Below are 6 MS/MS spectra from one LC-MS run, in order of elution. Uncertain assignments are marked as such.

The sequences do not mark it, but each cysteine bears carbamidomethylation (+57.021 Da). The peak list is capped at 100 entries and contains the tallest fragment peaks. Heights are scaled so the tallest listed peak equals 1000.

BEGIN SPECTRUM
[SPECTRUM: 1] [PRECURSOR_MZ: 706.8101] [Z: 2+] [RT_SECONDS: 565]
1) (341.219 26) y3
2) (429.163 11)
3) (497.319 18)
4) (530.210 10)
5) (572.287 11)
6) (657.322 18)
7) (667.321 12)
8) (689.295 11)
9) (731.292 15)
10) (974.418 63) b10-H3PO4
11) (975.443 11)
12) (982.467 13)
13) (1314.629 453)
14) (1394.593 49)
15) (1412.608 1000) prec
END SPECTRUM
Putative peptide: RASEDTTSGS[+79.9663]PPK, 30% or RASEDTTS[+79.9663]GSPPK, 10% or RAS[+79.9663]EDTTSGSPPK, 10% or RASEDT[+79.9663]TSGSPPK, 5%
These differ only in where the modification sits.
Measured neutral mass: 1411.606 Da

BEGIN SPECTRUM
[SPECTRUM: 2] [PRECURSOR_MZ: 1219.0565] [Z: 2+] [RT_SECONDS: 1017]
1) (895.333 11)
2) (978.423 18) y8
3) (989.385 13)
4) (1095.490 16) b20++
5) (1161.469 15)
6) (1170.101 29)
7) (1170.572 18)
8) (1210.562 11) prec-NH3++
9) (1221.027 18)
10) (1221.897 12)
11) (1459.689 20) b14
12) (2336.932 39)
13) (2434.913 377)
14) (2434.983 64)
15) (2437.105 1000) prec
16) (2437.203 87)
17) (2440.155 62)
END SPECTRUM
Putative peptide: TKPTQAAGPSS[+79.9663]PQKPPT[+79.9663]PEETK, 25% or T[+79.9663]KPTQAAGPSSPQKPPT[+79.9663]PEETK, 15% or TKPTQAAGPS[+79.9663]SPQKPPT[+79.9663]PEETK, 5% or TKPT[+79.9663]QAAGPSSPQKPPT[+79.9663]PEETK, 5%
These differ only in where the modification sits.
Measured neutral mass: 2436.098 Da

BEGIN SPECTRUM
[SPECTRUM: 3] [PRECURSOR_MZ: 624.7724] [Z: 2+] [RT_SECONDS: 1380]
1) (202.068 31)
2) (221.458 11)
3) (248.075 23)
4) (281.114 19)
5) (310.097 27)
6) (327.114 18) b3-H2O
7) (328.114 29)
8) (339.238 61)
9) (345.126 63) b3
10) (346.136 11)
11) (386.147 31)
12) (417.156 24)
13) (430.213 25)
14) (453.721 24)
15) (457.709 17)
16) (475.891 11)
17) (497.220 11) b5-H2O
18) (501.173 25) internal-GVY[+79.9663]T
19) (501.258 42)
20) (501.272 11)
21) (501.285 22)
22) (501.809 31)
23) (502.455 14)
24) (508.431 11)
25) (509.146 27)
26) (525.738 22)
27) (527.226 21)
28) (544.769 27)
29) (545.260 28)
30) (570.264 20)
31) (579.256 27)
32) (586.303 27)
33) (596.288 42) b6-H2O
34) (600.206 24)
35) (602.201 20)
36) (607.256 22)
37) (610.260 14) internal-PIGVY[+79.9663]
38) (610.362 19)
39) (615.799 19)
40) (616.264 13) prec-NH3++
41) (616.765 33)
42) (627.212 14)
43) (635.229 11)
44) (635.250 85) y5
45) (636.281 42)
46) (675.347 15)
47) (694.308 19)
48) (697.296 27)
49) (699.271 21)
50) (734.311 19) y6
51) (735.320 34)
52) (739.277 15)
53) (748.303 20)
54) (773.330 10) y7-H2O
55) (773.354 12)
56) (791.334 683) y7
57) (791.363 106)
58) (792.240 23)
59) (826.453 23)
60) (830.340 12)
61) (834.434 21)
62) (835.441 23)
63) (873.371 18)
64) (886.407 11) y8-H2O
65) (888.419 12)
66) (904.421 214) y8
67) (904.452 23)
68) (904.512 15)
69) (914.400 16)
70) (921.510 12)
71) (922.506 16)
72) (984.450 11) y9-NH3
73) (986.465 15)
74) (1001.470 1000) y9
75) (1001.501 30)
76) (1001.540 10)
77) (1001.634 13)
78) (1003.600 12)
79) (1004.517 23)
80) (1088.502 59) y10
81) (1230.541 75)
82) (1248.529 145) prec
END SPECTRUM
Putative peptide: CSPIGVY[+79.9663]TSGK, 99%
Modifications: phosphorylation on Y7
Calculated monoisotopic mass: 1247.5257 Da
Bonds covered: 6 of 10
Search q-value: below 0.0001
Protein: DNA replication licensing factor MCM5 (MCM5, P33992)
Measured neutral mass: 1247.530 Da

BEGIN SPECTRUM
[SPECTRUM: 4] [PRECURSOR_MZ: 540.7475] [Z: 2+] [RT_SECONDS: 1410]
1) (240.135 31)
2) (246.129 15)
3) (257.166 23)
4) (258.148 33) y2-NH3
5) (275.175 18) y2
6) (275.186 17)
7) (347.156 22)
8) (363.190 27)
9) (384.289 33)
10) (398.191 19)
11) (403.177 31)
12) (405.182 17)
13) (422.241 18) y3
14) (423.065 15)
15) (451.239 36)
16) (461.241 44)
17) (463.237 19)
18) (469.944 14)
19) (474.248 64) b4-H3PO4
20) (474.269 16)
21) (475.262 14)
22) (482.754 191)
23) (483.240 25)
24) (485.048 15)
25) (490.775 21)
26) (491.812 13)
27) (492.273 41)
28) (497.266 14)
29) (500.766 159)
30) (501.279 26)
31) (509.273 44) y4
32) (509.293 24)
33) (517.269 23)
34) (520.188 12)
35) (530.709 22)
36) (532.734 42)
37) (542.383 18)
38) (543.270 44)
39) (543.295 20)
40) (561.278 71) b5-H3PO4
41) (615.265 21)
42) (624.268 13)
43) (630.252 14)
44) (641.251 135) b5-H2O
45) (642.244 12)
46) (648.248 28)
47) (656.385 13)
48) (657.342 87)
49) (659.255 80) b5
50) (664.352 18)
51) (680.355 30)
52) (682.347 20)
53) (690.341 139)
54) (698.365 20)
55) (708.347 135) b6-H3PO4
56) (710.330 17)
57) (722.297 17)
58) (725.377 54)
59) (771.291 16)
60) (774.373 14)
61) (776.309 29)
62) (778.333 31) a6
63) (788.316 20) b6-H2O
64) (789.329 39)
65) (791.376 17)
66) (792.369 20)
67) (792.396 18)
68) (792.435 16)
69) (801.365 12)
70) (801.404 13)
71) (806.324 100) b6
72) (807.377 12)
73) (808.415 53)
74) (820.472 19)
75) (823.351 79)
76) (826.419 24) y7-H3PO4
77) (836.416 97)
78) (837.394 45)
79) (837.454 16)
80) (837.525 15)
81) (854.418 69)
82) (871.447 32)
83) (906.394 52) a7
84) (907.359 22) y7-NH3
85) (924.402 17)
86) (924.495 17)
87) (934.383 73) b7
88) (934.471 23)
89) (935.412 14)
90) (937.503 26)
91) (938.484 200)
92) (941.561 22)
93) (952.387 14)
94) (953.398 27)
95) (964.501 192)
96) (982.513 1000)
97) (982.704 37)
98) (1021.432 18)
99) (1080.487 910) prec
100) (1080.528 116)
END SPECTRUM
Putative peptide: RTS[+79.9663]FSFQK, 70% or RT[+79.9663]SFSFQK, 25%
These differ only in where the modification sits.
Protein: Target of rapamycin complex 2 subunit MAPKAP1 (MAPKAP1, Q9BPZ7)
Measured neutral mass: 1079.480 Da

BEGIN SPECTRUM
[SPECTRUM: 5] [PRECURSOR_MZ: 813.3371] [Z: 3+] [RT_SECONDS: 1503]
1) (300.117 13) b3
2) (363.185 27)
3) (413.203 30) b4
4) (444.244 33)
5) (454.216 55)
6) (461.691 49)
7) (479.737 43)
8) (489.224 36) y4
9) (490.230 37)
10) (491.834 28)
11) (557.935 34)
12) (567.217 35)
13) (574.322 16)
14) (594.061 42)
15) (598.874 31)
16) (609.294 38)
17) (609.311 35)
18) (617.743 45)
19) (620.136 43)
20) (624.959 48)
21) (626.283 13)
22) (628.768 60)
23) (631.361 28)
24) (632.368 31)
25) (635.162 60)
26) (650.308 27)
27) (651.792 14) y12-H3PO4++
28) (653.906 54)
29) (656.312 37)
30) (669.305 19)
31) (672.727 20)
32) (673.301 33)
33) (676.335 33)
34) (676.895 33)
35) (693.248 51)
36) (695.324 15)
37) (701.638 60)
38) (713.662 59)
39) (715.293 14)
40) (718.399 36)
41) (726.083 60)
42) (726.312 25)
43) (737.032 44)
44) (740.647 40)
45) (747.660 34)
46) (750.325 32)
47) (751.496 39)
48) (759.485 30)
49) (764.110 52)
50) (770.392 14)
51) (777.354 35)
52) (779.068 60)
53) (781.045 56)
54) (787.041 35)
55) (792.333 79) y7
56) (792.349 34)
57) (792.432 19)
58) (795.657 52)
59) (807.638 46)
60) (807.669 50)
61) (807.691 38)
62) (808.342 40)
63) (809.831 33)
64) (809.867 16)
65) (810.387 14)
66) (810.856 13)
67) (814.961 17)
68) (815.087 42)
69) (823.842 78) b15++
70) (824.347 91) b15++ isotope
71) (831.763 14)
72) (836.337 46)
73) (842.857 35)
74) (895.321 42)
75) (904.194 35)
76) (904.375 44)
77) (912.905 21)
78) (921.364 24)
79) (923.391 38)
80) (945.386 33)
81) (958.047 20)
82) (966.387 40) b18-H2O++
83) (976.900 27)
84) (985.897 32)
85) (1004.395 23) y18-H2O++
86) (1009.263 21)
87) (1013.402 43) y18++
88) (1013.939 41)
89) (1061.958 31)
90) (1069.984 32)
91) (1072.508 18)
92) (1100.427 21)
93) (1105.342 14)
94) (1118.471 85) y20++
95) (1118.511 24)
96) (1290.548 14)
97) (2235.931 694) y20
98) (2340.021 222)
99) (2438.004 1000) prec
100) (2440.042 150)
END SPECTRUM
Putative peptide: SDPLGSTQDHALS[+79.9663]QESSEPGCR, 85%
Modifications: phosphorylation on S13
Calculated monoisotopic mass: 2436.9853 Da
Bonds covered: 5 of 21
Protein: Zinc finger MYM-type protein 4 (ZMYM4, Q5VZL5)
Measured neutral mass: 2436.989 Da

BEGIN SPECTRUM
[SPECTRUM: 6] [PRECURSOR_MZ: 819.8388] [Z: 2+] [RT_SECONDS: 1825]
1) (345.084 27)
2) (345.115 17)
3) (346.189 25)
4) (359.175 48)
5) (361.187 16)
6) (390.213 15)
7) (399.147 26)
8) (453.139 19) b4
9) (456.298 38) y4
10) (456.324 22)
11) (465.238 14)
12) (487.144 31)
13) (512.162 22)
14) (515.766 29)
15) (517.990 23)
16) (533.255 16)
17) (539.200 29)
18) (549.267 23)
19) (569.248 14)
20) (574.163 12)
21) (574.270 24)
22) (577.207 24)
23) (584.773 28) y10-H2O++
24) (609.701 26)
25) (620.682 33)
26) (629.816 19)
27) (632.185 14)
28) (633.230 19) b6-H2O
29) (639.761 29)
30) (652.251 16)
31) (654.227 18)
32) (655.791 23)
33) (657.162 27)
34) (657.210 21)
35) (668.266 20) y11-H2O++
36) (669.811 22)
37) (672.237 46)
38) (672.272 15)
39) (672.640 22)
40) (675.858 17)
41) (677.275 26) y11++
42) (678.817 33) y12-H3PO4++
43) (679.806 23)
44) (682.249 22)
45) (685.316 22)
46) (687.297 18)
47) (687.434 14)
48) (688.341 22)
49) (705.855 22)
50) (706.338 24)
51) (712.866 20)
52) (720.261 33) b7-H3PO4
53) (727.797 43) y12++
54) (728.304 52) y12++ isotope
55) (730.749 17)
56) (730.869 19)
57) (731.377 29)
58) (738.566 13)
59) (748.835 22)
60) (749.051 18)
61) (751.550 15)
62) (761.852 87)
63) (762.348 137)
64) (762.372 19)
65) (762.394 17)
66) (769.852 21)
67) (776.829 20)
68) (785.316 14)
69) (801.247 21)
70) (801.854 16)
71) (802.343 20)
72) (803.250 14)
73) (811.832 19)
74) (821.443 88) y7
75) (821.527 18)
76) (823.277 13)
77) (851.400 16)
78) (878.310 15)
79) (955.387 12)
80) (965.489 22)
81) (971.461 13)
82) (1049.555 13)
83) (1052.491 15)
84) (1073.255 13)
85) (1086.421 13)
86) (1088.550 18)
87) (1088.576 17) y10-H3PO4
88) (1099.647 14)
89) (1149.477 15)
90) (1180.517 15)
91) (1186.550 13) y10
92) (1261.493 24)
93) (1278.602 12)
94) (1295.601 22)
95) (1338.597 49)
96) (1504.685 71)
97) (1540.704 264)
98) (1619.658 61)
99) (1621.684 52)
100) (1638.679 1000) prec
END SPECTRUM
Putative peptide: SPTS[+79.9663]PTS[+79.9663]PHMPALR, 65% or SPTS[+79.9663]PT[+79.9663]SPHMPALR, 15% or SPT[+79.9663]SPTS[+79.9663]PHMPALR, 5%
These differ only in where the modification sits.
Protein: Transcription factor SOX-5 (SOX5, P35711)
Measured neutral mass: 1637.663 Da

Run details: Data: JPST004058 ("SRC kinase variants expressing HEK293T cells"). The sample was taken from Homo sapiens. Lysate digested with EasyPep Mini kit; phosphopeptides enriched with High-Select TiO2 kit; LC-MS/MS. Experimental condition: strain: HEK293T; material: cell lysate; extract: TiO2 phosphopeptide enrichment. Protease used: trypsin.